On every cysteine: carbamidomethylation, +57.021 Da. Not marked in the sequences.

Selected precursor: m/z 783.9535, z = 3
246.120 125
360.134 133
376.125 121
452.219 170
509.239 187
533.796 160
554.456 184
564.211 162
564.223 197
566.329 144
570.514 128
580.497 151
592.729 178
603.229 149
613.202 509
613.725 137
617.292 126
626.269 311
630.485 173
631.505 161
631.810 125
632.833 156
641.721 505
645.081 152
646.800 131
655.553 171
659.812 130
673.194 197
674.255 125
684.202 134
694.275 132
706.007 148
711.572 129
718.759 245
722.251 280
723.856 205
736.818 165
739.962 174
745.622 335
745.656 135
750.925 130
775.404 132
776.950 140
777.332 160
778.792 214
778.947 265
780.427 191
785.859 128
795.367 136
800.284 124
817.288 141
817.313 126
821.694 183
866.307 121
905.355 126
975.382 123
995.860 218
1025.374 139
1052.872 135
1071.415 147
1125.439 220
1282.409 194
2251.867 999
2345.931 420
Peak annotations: 452.219 -> y4 | 509.239 -> y5 +G | 613.202 -> y13++ | 1282.409 -> y14 +G | 641.721 -> y14++ | 995.860 -> y21++ | 1052.872 -> y23++ +GG | 360.134 -> b4 | 905.355 -> b10 | 1125.439 -> b12 +YG | 564.211 -> y13-H3PO4++ | 592.729 -> y14-H3PO4++ | 674.255 -> y15-H3PO4++ | 975.382 -> y22-H3PO4++ | 603.229 -> b6-NH3
Peptide matches:
1. NMGGPYGGGNYGPGGS(ph)GGS(ph)GGYGGR: 0.85
2. NMGGPYGGGNYGPGGSGGS(ph)GGY(ph)GGR: 0.05
Monoisotopic mass: 2348.8307 Da
Mass error: +3.4 ppm
Matched intensity: 25%
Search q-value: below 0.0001
From protein: Heterogeneous nuclear ribonucleoproteins A2/B1 (HNRNPA2B1, P22626)
Position in protein: 326-350
Residues the ladder does not order: N1-M2, P5-N10, P13-G20, Y22-R25

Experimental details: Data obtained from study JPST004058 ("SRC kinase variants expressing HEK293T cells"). Sample source (organism): Homo sapiens. Sample details: strain: HEK293T; material: cell lysate; extract: TiO2 phosphopeptide enrichment. Proteins were cut into peptides with trypsin.